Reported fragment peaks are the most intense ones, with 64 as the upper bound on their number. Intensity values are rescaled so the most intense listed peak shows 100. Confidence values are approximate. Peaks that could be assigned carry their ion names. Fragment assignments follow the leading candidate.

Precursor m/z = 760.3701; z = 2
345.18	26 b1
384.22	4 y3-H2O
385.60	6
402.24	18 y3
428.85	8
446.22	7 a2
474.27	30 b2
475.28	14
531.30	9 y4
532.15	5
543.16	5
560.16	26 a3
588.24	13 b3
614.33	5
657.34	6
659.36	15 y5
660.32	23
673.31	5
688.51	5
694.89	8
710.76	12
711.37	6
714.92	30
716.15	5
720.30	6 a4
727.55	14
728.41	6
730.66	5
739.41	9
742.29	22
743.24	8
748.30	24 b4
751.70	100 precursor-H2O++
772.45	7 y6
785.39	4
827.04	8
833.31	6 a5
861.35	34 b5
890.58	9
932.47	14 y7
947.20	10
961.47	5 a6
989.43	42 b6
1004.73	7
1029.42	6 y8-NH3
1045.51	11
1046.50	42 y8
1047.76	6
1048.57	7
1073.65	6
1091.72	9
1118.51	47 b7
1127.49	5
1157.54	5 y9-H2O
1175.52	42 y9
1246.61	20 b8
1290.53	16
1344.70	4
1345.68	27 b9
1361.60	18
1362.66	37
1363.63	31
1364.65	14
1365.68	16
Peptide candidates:
* [TMT6plex]-DENC[Carbamidomethyl]LQEQVR, 0.99
Modified residues: a TMT 6/10/11-plex tag on the N-terminus and carbamidomethylation on C4; Monoisotopic mass: 1518.7299 Da; Explained intensity: 58%; Bonds covered: 9 of 9; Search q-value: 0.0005; Source protein: Fibrinogen-like protein 1 (Fgl1, Q5M8C6); Residues: 25-34; Residues the ladder does not order: none

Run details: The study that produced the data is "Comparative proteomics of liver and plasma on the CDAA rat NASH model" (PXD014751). Organism(s): Rattus norvegicus. The sample: strain: Han Wistar (RjHan:WI); time: 12 weeks on diet; diet: CDAA and CSAA animals mixed in one TMT plex. Protein digestion was performed with trypsin. Tandem mass spectra were obtained on Orbitrap Fusion Lumos by means of CID fragmentation. Fragments were measured at unit resolution, so match them within 0.5 m/z.